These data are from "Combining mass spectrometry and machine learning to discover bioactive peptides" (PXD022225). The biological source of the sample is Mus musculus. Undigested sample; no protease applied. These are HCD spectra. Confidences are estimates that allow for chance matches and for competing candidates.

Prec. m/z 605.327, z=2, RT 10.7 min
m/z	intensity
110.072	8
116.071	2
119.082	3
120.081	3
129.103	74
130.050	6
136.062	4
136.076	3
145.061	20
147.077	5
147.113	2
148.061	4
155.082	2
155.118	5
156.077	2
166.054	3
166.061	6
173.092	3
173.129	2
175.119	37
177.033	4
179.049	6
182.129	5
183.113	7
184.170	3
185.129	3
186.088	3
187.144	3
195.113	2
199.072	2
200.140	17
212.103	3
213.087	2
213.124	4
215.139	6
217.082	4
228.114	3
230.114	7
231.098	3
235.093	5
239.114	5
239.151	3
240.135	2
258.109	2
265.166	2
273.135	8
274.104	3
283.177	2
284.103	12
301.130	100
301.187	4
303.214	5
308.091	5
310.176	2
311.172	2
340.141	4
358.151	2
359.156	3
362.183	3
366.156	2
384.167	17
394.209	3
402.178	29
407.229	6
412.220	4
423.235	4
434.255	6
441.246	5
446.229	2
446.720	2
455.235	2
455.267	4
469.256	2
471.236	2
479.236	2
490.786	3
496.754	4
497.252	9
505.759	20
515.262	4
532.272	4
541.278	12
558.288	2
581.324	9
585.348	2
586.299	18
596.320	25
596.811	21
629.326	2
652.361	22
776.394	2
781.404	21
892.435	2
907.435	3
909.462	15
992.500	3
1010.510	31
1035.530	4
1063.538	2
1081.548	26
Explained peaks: {"y1": 175.119, "y2": 303.214, "y3": 434.255, "y4": 581.324, "y5": 652.361, "y6": 781.404, "y7": 909.462, "y7++": 455.235, "y8": 1010.510, "y8++": 505.759, "y9": 1081.548, "y9++": 541.278, "b2": 200.140, "b3": 301.187, "b5": 558.288, "b6": 629.326, "b7": 776.394, "b8": 907.435, "b9": 1035.530, "y7-NH3": 892.435, "y7-H2O++": 446.229, "y7-NH3++": 446.720, "y8-H2O": 992.500, "y8-H2O++": 496.754, "y9-H2O": 1063.538, "y9-H2O++": 532.272, "b2-H2O": 182.129, "b2-NH3": 183.113, "b3-H2O": 283.177, "b4-NH3": 412.220, "parent-H2O++": 596.320, "parent-NH3++": 596.811, "internal-AT-H2O": 155.082, "internal-AT": 173.092, "internal-TQ-H2O": 212.103, "internal-TQ": 230.114, "internal-QE": 258.109, "internal-TQE": 359.156, "imm. F": 120.081}
Candidates, best first:
1. KATQEAFMKR	99%
Mods: none; Chemical formula: C52H88N16O15S; Monoisotopic mass: 1208.6336 Da; Bonds covered: 9 of 9; Taxon: Mus musculus; Neutral mass: 1208.639 Da; Order not fixed by the main ion series: none